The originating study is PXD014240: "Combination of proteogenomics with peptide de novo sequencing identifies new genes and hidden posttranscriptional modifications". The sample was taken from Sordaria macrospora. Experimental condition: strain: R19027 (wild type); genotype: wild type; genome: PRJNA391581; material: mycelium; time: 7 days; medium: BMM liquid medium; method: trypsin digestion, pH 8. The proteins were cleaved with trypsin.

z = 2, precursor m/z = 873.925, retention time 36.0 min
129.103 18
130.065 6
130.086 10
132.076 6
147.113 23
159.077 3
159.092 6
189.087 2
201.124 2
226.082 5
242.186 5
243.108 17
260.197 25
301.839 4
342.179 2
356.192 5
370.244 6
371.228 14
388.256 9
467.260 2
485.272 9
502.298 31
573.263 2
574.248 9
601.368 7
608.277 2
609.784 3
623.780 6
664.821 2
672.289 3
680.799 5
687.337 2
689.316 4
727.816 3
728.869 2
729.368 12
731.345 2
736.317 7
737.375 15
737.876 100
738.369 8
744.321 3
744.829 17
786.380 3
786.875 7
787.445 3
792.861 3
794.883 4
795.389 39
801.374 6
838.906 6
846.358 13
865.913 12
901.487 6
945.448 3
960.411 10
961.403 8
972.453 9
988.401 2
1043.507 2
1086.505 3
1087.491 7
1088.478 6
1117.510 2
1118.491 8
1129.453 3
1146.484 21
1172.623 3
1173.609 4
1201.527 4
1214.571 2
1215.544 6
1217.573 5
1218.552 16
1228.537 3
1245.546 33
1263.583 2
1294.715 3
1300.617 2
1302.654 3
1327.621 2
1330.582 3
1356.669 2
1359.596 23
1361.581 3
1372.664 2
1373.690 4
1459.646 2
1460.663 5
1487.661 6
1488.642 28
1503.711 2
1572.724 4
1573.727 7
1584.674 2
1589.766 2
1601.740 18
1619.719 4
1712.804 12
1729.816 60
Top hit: ASN[Deamidated]TAERDNWVNQLK
Certainty: 0.55
Competing matches: ASNTAERDN[Deamidated]WVNQLK [0.15]
These differ only in where the modification sits.
Observed mass: 1745.835 Da
What each peak is (best match):
129.10: y1-H2O
130.09: y1-NH3
147.11: y1
159.08: b2
159.09: immonium W
242.19: y2-H2O
260.20: y2
342.18: int VNQ
356.19: int NQL
370.24: y3-H2O
371.23: y3-NH3
388.26: y3
485.27: y4-NH3
502.30: y4
601.37: y5
728.87: y12-NH3^2
737.38: y12^2
744.32: b13^2
786.38: y13-NH3^2
787.45: y6
794.88: y13^2
846.36: b8
901.49: y7
960.41: b9
1118.49: a10
1129.45: b10-NH3
1146.48: b10
1172.62: y9
1228.54: b11-NH3
1245.55: b11
1359.60: b12
1487.66: b13